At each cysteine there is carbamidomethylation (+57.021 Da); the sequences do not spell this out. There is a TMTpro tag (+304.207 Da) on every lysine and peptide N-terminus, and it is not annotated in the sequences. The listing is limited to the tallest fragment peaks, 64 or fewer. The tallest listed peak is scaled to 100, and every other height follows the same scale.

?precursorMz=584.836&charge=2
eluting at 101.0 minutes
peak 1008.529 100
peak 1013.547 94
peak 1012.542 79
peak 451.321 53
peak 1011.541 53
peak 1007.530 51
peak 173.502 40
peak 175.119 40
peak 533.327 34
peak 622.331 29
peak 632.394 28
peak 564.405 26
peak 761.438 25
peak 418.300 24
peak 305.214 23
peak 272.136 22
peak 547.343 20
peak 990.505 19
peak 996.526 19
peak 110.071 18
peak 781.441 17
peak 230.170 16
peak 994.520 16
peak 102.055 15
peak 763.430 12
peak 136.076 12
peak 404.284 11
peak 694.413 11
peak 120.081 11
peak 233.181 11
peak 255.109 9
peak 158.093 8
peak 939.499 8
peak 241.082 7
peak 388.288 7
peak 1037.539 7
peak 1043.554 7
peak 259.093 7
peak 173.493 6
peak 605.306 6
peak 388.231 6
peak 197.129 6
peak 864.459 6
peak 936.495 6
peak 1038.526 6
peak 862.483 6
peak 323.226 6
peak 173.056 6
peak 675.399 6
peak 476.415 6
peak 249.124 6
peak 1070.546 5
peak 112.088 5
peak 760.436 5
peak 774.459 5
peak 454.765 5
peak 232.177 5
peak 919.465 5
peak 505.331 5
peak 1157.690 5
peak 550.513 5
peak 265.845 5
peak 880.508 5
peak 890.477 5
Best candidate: LEFSVNR
Conf.: firm
PTMs: only the fixed ones | Elemental formula: C46[13C]7H86N12[15N]2O15 | Theoretical neutral mass: 1167.6573 Da | Bond coverage: 6 of 6 | Neutral mass: 1167.657 Da | Order taken from the database: none
Annotation:
y1: 175.119
y3: 388.231
y5: 622.331
b1: 418.300
b2: 547.343
b3: 694.413
b4: 781.441
b5: 880.508
y1-NH3: 158.093
y2-NH3: 272.136
y5-NH3: 605.306
b4-H2O: 763.430
imm E: 102.055
imm R-NH3: 112.088
imm F: 120.081
tag ion: 305.214

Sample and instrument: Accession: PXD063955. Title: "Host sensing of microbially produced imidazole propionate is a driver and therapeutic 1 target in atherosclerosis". The analysed material came from Mus musculus. The peptides come from proteins digested with trypsin. Acquisition details: instrument Orbitrap Fusion, fragmentation HCD.